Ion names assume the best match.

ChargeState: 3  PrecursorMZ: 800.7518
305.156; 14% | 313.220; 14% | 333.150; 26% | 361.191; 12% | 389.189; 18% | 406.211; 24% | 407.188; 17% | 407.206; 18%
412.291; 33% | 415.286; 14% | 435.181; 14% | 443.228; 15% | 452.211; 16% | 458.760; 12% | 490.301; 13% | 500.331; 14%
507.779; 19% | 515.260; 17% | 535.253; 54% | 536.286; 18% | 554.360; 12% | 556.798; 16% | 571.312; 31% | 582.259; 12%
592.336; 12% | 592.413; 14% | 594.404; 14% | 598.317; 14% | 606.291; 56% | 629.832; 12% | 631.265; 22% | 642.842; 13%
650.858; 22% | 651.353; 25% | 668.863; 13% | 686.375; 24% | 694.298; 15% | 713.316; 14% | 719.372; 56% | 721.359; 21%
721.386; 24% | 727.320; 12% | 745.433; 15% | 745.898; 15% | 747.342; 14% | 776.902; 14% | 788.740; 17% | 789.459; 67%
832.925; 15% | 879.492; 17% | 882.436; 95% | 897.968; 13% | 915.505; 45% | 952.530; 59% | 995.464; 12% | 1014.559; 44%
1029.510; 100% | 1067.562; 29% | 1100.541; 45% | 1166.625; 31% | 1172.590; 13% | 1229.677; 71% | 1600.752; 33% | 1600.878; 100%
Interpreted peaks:
  406.21 y4
  535.25 y5 +E
  606.29 y6 +A
  719.37 y7 +L
  882.44 y8 +Y
  1029.51 y9 +F
  515.26 y9²⁺
  1100.54 y10 +A
  313.22 b3 +KAI
  412.29 b4 +V
  915.51 b9
  1014.56 b10 +V
  1229.68 b13 +GSA
  650.86 b14²⁺ +A
  686.38 b15²⁺ +A
  897.97 b18²⁺ +FYL
  389.19 y4-NH3
  571.31 b12-NH3²⁺
  832.93 b17-NH3²⁺
  651.35 b14²⁺ iso1
Assignment: KAIVQGFGNVGSAAAFYLAEMGAK
Conf.: 0.99
Modified residues: none
Formula: C109H170N28O31S
Share of listed intensity explained: 47%

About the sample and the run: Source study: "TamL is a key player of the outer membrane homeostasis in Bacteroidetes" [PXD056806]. The analysed material came from Flavobacterium johnsoniae. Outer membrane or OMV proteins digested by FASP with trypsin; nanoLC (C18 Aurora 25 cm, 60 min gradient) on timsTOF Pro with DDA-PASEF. Recorded for this sample: medium: CYE medium. The protease used was trypsin. These spectra were measured on timsTOF Pro.